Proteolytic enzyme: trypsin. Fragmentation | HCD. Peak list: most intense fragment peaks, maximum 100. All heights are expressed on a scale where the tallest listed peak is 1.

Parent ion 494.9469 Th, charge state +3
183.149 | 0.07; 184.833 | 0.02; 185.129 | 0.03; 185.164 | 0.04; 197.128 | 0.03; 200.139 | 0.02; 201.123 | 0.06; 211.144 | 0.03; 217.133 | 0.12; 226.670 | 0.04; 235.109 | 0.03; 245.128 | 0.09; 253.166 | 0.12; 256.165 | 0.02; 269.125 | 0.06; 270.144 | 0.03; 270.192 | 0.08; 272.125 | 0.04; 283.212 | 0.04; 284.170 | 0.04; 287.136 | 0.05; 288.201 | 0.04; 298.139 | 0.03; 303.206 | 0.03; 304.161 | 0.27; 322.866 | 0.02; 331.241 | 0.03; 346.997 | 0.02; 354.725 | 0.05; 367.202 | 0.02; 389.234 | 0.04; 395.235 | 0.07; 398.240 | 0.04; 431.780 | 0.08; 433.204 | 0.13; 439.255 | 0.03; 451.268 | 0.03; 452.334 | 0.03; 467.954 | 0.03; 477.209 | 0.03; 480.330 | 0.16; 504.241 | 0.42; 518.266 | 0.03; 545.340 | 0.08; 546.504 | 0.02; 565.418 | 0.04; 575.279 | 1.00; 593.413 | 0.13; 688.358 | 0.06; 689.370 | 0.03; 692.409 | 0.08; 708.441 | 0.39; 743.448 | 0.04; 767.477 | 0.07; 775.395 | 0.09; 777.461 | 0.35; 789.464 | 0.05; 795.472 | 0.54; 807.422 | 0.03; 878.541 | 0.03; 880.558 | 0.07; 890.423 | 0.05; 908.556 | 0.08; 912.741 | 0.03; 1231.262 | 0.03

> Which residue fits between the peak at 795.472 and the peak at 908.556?
A difference of 113.084 is observed; it matches leucine or isoleucine (L/I), residue mass 113.084.

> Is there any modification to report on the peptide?
Modifications to report: none.

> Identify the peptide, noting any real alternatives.
LRPLLDSIAAEER
Match probability: 99%

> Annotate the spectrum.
{"304.161": "y2", "433.204": "y3", "504.241": "y4", "575.279": "y5", "688.358": "y6", "775.395": "y7", "890.423": "y8", "270.192": "b2", "480.330": "b4", "593.413": "b5", "708.441": "b6", "354.725": "b6(2+)", "795.472": "b7", "398.240": "b7(2+)", "908.556": "b8", "287.136": "y2-NH3", "253.166": "b2-NH3", "288.201": "b5-H2O(2+)", "777.461": "b7-H2O", "389.234": "b7-H2O(2+)", "452.334": "a4", "565.418": "a5", "767.477": "a7", "880.558": "a8", "183.149": "int(PL-CO)", "185.129": "int(IA)", "201.123": "int(SI)", "211.144": "int(PL)", "256.165": "int(IAA)", "272.125": "int(AAE)", "439.255": "int(PLLD)"}